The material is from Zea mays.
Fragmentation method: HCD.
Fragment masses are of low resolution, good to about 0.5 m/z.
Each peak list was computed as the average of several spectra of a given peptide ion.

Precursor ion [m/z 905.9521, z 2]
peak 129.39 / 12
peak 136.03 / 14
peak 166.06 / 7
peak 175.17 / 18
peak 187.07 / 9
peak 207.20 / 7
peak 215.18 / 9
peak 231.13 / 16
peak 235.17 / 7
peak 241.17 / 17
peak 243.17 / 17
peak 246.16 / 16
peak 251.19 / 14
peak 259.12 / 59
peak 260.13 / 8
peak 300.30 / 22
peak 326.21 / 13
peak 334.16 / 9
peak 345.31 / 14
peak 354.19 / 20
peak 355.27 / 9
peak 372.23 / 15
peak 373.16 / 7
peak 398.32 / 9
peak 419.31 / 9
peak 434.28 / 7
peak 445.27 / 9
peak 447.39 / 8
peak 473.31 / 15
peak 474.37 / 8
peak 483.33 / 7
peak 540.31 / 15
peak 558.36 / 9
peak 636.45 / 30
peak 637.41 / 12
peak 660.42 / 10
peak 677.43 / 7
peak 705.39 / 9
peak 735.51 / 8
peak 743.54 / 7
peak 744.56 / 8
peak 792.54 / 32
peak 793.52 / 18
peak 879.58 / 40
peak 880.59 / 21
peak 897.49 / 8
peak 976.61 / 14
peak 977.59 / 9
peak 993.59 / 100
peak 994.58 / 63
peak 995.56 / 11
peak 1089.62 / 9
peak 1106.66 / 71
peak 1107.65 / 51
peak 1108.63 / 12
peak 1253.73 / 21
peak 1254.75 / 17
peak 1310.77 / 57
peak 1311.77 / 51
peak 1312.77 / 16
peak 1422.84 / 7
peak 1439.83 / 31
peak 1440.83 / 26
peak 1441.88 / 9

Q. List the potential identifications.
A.
#1 EEIEGFINSGVYQVAR: 99%

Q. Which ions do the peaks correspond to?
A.
| m/z | ion |
|---|---|
| 993.59 | y9 |
| 1106.66 | y10 |
| 994.58 | y9 isotope |
| 259.12 | b2 |
| 1310.77 | y12 |
| 1107.65 | y10 isotope |
| 1311.77 | y12 isotope |
| 879.58 | y8 |
| 792.54 | y7 |
| 1439.83 | y13 |
| 636.45 | y5 |
| 1440.83 | y13 isotope |
| 880.59 | y8 isotope |
| 1253.73 | y11 |
| 354.19 | b3-H2O |
| 175.17 | y1 |
| 793.52 | y7 isotope |
| 241.17 | b2-H2O |
| 1254.75 | y11 isotope |
| 231.13 | a2 |
| 246.16 | y2 |
| 540.31 | b5-H2O |
| 473.31 | y4 |
| 372.23 | b3 |
| 345.31 | y3 |
| 136.03 | imm(Y) |
| 976.61 | y9-NH3 |
| 637.41 | y5 isotope |
| 705.39 | b6 |
| 558.36 | b5 |
| 977.59 | y9-NH3 isotope |
| 1089.62 | y10-NH3 |
| 735.51 | y6 |
| 483.33 | b4-H2O |
| 677.43 | a6 |
| 1422.84 | y13-NH3 |

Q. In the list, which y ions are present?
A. y1, y2, y3, y4, y5, y6, y7, y8, y9, y10, y11, y12 and y13.

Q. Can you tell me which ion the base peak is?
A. m/z 993.59 is assigned as y9, that is, the last 9 residues (NSGVYQVAR), charge 1+.

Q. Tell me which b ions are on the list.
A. b2, b3, b5 and b6.

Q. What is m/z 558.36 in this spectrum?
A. m/z 558.36 is due to b5, that is, the first 5 residues (EEIEG), charge 1+.